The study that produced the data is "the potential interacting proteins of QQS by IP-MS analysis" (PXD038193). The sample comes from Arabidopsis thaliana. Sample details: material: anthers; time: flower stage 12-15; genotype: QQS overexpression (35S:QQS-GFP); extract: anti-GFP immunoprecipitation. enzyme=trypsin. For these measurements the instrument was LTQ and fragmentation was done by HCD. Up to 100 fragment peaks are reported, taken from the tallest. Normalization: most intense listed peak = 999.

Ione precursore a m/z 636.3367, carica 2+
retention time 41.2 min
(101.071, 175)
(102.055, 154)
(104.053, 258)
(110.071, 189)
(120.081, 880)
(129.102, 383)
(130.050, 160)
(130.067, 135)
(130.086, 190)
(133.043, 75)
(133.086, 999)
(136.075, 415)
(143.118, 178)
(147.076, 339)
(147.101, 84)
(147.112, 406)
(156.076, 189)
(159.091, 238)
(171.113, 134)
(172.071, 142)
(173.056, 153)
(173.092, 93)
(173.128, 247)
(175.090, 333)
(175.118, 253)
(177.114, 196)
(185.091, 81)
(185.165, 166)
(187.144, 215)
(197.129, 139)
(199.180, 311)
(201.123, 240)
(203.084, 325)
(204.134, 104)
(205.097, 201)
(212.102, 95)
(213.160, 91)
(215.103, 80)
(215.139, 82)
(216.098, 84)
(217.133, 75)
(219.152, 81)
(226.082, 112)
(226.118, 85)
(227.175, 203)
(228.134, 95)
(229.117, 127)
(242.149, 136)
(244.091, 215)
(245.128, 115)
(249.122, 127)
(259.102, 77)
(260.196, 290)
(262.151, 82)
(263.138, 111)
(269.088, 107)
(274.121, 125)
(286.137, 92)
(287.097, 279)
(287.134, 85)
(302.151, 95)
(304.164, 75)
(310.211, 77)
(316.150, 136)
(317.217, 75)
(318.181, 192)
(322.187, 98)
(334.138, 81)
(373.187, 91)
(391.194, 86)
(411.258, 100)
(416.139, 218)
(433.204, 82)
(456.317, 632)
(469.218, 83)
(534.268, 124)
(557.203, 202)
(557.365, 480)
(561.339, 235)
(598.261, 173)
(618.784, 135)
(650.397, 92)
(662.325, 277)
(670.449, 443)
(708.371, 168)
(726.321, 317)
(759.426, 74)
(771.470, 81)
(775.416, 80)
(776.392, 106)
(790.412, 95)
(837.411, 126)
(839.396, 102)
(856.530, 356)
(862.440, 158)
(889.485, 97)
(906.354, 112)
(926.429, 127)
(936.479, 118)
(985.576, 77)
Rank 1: DGNEWITPVIK (prob. 0.99)
PTMs: none
Chemical formula: C58H90N14O18
Precursor mass error: +2.4 ppm
Share of listed intensity explained: 25%
Bond coverage: 8 of 10
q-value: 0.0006
Precursor neutral mass: 1270.659 Da
Order not fixed by the main ion series: D1-G2, P8-V9
Matched peaks: 456.317 [y4]; 557.365 [y5]; 670.449 [y6]; 147.112 [y1]; 129.102 [y1-H2O]; 856.530 [y7]; 260.196 [y2]; 287.097 [b3]; 159.091 [imm. W]; 416.139 [b4]; 130.086 [y1-NH3]; 102.055 [imm. E]; 173.056 [b2]; 269.088 [b3-H2O]; 411.258 [ITPV internal]; 259.102 [a3]; 985.576 [y8]; 310.211 [PVI internal]